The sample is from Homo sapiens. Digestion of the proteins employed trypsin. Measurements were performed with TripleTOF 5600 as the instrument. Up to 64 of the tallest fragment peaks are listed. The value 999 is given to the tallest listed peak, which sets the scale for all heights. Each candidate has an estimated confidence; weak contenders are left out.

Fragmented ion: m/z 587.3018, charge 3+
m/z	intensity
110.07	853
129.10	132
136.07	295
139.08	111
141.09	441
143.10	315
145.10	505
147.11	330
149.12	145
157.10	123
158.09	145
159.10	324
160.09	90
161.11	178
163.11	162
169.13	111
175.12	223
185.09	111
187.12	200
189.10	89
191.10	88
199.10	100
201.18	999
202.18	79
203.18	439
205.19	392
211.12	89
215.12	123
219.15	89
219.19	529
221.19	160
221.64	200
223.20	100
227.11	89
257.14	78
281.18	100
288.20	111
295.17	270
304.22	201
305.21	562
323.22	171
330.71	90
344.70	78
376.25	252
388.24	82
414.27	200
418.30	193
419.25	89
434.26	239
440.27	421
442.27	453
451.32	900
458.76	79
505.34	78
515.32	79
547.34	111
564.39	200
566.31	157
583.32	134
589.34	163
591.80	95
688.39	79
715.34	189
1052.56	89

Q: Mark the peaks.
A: y1 451.32; Imm-H 110.07; cleaved tag 305.21; b1 442.27; b2^2 295.17; b1^2 221.64; a1 414.27; y3 715.34; b2 589.34; b3 688.39; b5^2 458.76; b3^2 344.70

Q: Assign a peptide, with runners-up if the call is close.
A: [+304.2054]-HFVLDEC[+45.9877]DK[+304.2054] [very strong]

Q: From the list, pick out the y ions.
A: y1 and y3.

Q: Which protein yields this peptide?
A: ATP-dependent RNA helicase DDX39A (DDX39A, O00148), residues 191 to 199.